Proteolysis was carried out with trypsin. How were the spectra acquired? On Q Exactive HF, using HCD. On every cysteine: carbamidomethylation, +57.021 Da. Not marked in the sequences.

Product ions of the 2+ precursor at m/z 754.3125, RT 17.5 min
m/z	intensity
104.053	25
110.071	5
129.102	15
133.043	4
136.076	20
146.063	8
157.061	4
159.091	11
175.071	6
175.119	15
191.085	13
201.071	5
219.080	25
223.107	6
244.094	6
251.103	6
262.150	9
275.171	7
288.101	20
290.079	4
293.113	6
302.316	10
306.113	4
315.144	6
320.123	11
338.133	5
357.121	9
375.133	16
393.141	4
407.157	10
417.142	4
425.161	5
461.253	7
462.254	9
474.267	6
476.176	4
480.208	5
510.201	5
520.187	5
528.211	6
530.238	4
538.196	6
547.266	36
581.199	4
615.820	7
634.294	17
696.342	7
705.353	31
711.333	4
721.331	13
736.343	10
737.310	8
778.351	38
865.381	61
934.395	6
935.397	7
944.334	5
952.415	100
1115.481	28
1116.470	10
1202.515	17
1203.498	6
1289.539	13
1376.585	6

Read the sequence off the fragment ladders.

For the precursor at m/z 754.3125 in charge state 2+, the neutral mass is 1506.610 Da.

y ions in order from the C-terminus, measured from water plus a proton (19.018):
y1 175.119: +156.101 = R
y2 262.150: +87.031 = S
y 547.266: +285.116 = a stretch that the mass alone does not identify
y 634.294: +87.028 = S
y 721.331: +87.037 = S
y 778.351: +57.020 = G
y 865.381: +87.030 = S
y 952.415: +87.034 = S
y 1115.481: +163.066 = Y
y 1202.515: +87.034 = S
y 1289.539: +87.024 = S
y 1376.585: +87.046 = S
Mass difference, last y ion to MH+: 131.03 = M

Start at 1.007 (a proton) and follow the b series from the N-terminus:
b2 219.080: +218.073 = possibly A + M(+15.99), or M + S
b3 306.113: +87.033 = S
b4 393.141: +87.028 = S

Together the steps give MSSSYSSGSS(285.116 Da)SR, with each open stretch written as its mass.

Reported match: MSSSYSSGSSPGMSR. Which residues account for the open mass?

PGM weighs 285.115, for the gap of 285.116.
Peptide mass: 1506.608 Da (calculated).

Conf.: very strong
Explained peaks: y1 at 175.119, y2 at 262.150, y5 at 547.266, y6 at 634.294, y7 at 721.331, y8 at 778.351, y9 at 865.381, y10 at 952.415, y11 at 1115.481, y12 at 1202.515, y13 at 1289.539, y14 at 1376.585, b2 at 219.080, b3 at 306.113, b4 at 393.141, y5-NH3 at 530.238, y10-H2O at 934.395, y10-NH3 at 935.397, b2-H2O at 201.071, b3-H2O at 288.101, b4-H2O at 375.133, b5-H2O at 538.196, a2 at 191.085, internal-SS-H2O at 157.061, internal-SS at 175.071, internal-SY-CO at 223.107, internal-SY at 251.103, internal-SSY-H2O at 320.123, internal-SSY at 338.133, Imm-M at 104.053, Imm-Y at 136.076